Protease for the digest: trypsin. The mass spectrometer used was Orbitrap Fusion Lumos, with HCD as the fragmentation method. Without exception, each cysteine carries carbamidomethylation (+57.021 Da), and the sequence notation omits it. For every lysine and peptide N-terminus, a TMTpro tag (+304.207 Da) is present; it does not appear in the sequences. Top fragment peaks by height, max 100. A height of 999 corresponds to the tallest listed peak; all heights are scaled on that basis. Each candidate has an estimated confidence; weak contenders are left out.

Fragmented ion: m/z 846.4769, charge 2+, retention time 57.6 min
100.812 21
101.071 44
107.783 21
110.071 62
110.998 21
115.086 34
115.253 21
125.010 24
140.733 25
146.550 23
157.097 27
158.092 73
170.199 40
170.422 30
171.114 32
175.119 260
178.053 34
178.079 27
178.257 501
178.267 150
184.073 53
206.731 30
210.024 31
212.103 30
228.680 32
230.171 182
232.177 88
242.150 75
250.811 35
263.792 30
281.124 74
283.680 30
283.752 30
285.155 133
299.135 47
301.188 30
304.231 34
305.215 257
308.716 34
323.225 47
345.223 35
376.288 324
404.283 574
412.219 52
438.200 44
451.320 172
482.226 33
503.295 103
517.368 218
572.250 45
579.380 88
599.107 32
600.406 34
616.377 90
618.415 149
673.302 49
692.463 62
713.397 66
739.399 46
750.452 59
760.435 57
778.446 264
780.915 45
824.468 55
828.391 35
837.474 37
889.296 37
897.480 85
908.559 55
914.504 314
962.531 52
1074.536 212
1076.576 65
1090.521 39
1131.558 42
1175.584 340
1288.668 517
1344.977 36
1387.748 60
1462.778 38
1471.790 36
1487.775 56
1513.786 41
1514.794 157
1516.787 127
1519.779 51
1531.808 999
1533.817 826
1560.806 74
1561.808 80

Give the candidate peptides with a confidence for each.
VLTCPSNLGTGLR
Match confidence: 99%
Runners-up: n/a

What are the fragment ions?
* 158.092 = y1-NH3
* 175.119 = y1
* 281.124 = int PSN-H2O
* 285.155 = int NLG
* 299.135 = int PSN
* 305.215 = tag ion
* 345.223 = y3
* 376.288 = a1
* 404.283 = b1
* 412.219 = int PSNL
* 503.295 = y5
* 517.368 = b2
* 600.406 = b3-H2O
* 616.377 = y6
* 618.415 = b3
* 713.397 = y7-NH3
* 750.452 = a4
* 760.435 = b4-H2O
* 778.446 = b4
* 837.474 = prec-H2O++
* 897.480 = y9-NH3
* 914.504 = y9
* 962.531 = b6
* 1074.536 = y10
* 1076.576 = b7
* 1175.584 = y11
* 1288.668 = y12

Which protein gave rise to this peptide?
Creatine kinase M-type (Ckm, P07310), residues 280 to 292.